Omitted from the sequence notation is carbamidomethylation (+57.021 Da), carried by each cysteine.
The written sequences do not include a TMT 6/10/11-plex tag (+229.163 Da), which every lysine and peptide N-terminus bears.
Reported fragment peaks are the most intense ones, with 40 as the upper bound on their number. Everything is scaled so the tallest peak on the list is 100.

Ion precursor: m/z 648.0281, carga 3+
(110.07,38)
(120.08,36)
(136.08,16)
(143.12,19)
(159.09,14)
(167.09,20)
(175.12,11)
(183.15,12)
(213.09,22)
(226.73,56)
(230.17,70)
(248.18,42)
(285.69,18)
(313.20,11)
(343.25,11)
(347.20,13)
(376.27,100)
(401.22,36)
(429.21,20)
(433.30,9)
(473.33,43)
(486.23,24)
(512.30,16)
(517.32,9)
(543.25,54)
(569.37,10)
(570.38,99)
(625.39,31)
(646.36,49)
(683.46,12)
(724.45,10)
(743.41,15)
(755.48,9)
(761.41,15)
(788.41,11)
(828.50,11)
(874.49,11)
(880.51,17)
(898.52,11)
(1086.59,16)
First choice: VSTEPIPDISLVDATR
Assignment confidence: 0.90
PTMs: only the fixed ones
Formula: C82[13C]4H145N20[15N]O29
Calculated monoisotopic mass: 1941.0622 Da
Cleavages seen: 8 of 15
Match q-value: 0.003
From protein: (thale cress) hypothetical protein (AXX17_At1g17890, A0A178W6J0)
Position in protein: 70-85
Protein's organism: Arabidopsis thaliana
Cleavage: one end was not made by the enzyme
Labelled peaks: {"230.17": "tag ion", "646.36": "b4+", "1086.59": "y10+", "761.41": "y7+", "743.41": "b5+", "347.20": "y3+", "175.12": "y1+", "874.49": "y8+", "517.32": "b3+"}

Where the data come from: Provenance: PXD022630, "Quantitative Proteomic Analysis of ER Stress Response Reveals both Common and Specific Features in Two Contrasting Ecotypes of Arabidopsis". The sample comes from Arabidopsis thaliana. The sample: material: whole seedlings. Proteins were subjected to digestion with trypsin. Recorded with HCD fragmentation (instrument: Q Exactive).